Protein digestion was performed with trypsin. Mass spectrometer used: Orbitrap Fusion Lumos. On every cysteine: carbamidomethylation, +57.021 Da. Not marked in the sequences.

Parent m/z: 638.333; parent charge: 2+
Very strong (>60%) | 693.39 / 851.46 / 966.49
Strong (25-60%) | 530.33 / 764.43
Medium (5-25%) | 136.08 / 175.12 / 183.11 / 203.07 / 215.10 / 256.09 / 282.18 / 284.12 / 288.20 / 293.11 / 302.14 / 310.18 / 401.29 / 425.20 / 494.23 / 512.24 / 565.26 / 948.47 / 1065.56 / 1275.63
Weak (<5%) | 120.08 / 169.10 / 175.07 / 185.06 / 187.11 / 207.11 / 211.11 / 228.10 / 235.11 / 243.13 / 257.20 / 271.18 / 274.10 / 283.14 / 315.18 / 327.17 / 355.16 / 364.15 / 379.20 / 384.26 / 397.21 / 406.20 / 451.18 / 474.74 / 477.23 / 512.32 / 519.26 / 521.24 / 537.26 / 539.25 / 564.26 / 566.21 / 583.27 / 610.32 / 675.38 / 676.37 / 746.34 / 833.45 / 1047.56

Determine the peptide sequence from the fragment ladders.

The uncharged mass of the precursor at m/z 638.333 (2+) is 1274.651 Da.

Beginning at water plus a proton (19.018), read the y ions from the C-terminus:
y1 175.12: +156.10 = R
y2 288.20: +113.08 = L/I
y3 401.29: +113.09 = L/I
y4 530.33: +129.04 = E
y5 693.39: +163.06 = Y
y6 764.43: +71.04 = A
y7 851.46: +87.03 = S
y8 966.49: +115.03 = D
y9 1065.56: +99.07 = V
Step from the last y ion to MH+: 210.10 = a gap (residues unknown)

b ions: N-terminus first, starting mass one proton (1.007):
b? 211.11: +210.10 = a gap (residues unknown)
b? 310.18: +99.07 = V
b? 425.20: +115.02 = D
b? 512.24: +87.04 = S
b? 583.27: +71.03 = A
b? 746.34: +163.07 = Y

That gives <210.10>VDSAYELLR; these steps do not settle the rest. Leu and Ile weigh the same, so both are written L.

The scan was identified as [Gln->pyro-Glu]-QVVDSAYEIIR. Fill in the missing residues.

The gap of 210.10 is [Gln->pyro-Glu]-QV, calculated 210.100.
Calculated mass 1274.651 Da; observed 1274.651 Da.

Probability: 0.99
Fragment annotation: 136.08 = Y immonium, 175.07 = int DS-CO, 175.12 = y1, 183.11 = a2, 185.06 = int DS-H2O, 187.11 = int VD-CO, 203.07 = int DS, 207.11 = int AY-CO, 211.11 = b2, 215.10 = int VD, 235.11 = int AY, 243.13 = int EI, 256.09 = int DSA-H2O, 271.18 = y2-NH3, 274.10 = int DSA, 282.18 = a3, 284.12 = int VDS-H2O, 288.20 = y2, 293.11 = int YE, 302.14 = int VDS, 310.18 = b3, 364.15 = int AYE, 384.26 = y3-NH3, 397.21 = a4, 401.29 = y3, 406.20 = int YEI, 425.20 = b4, 451.18 = int SAYE, 474.74 = y8-H2O++, 477.23 = int AYEI, 494.23 = b5-H2O, 512.24 = b5, 512.32 = y4-H2O, 530.33 = y4, 565.26 = b6-H2O, 583.27 = b6, 675.38 = y5-H2O, 676.37 = y5-NH3, 693.39 = y5, 746.34 = b7, 764.43 = y6, 833.45 = y7-H2O, 851.46 = y7, 948.47 = y8-H2O, 966.49 = y8, 1047.56 = y9-H2O, 1065.56 = y9